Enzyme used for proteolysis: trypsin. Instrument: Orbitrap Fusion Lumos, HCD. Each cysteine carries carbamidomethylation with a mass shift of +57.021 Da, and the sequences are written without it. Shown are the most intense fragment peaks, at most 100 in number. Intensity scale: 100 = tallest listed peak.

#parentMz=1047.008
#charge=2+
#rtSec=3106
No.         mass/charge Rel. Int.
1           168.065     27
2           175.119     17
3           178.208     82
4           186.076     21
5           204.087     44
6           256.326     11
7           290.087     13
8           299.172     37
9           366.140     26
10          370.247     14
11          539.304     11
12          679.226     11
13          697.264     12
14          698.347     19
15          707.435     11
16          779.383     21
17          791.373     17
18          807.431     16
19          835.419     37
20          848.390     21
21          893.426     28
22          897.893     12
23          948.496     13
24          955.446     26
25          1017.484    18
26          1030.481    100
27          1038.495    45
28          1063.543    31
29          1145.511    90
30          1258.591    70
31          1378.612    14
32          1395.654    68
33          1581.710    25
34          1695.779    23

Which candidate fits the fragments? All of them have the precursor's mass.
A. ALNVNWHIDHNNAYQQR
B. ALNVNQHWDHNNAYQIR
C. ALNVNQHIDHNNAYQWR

Selected: A, ALNVNWHIDHNNAYQQR. Per candidate, the matched b and y ions number 15 for A, 6 for B and 6 for C.

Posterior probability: 0.99
Ions assigned: 175.119 (y1); 299.172 (b3); 779.383 (y6); 791.373 (y12^2); 807.431 (a7); 835.419 (b7); 848.390 (y13^2); 893.426 (y7); 948.496 (b8); 1030.481 (y8); 1038.495 (precursor-NH3^2); 1063.543 (b9); 1145.511 (y9); 1258.591 (y10); 1378.612 (y11-NH3); 1395.654 (y11); 1581.710 (y12); 1695.779 (y13)